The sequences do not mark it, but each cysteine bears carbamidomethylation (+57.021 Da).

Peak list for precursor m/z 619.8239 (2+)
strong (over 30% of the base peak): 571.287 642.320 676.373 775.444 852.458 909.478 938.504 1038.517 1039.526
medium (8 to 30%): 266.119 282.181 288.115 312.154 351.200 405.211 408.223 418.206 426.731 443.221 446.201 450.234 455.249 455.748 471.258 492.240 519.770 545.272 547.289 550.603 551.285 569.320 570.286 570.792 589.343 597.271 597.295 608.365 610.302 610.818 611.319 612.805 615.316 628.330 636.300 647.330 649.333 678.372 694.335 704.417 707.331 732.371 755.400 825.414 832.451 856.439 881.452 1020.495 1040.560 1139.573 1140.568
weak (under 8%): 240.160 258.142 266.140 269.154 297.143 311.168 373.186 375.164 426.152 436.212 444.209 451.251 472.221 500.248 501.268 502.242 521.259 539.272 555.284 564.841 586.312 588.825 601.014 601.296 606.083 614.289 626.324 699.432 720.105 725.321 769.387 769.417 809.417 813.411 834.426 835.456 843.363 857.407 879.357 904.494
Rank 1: VTEGPIAYFNK
Estimated probability: 99%
PTMs: none | Molecular formula: C58H87N13O17 | Theoretical neutral mass: 1237.6343 Da | Precursor error: -0.8 ppm | Explained intensity: 40% | Backbone bonds with an ion: 8 of 10 | Measured neutral mass: 1237.633 Da | Stretches of unproven order: F9-K11
Fragment ions:
282.181 PIA internal
288.115 TEG internal
312.154 b3-H2O
408.223 y3
426.731 y7++
455.249 y8++
519.770 y9++
570.286 y10++
570.792 y10++ isotope
571.287 y4
610.818 precursor-H2O++
611.319 precursor-NH3++
642.320 y5
755.400 y6
813.411 b8-H2O
852.458 y7
909.478 y8
1020.495 y9-H2O
1038.517 y9
1039.526 y9 isotope
1139.573 y10
Apparently also in the isolation window: AGATYVSPFLGR, 2+, precursor 619.83. Ions: y5 589.343, y6 676.373, y7 775.444, y8 938.504

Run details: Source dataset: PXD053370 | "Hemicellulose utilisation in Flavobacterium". Organism: Flavobacterium sp. F52. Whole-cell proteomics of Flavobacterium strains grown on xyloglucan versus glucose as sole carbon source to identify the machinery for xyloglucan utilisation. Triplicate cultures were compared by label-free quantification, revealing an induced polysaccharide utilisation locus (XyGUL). Recorded for this sample: material: whole cells; medium: minimal A medium with glucose. Digest: trypsin. The data come from Orbitrap Fusion.